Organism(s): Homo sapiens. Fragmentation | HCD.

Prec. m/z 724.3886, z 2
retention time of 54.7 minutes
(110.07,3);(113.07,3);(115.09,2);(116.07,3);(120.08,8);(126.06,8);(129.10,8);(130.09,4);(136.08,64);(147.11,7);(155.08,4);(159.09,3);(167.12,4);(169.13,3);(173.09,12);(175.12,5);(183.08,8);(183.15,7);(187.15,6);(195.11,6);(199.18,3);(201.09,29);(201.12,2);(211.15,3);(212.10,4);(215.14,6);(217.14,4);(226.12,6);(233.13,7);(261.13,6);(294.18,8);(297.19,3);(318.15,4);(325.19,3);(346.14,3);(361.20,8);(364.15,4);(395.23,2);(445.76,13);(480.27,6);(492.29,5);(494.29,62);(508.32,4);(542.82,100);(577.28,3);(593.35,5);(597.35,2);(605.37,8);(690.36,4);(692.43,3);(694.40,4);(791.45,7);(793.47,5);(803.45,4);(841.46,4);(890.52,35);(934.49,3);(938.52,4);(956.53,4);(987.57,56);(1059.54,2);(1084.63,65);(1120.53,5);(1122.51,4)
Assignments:
mz,ion
147.11,y1 +K
294.18,y2 +F
480.27,y3 +W
593.35,y4 +L
692.43,y5 +V
793.47,y6 +T
890.52,y7 +P
445.76,y7 2+
987.57,y8 +P
494.29,y8 2+
1084.63,y9 +P
542.82,y9 2+
201.09,b2 +EA
364.15,b3 +Y
129.10,y1-H2O
130.09,y1-NH3
183.08,b2-H2O
346.14,b3-H2O
173.09,a2
167.12,internal PP-CO
195.11,internal PP
201.12,internal TV
233.13,internal YP-CO
261.13,internal YP
395.23,internal PPTV
492.29,internal PPPTV
508.32,internal PPTVL
605.37,internal PPPTVL
694.40,internal PPTVLW
120.08,F immonium
136.08,Y immonium
159.09,W immonium
First choice: EAYPPPTVLWFK (99%)
Calculated mass: 1446.7547 Da
Mass error: +5.5 ppm
Share of listed intensity explained: 81%
Source protein: Platelet-derived growth factor receptor beta (PDGFRB, P09619)
Residues: 341-352
Species: Homo sapiens
Measured neutral mass: 1446.763 Da
Residues the ladder does not order: E1-A2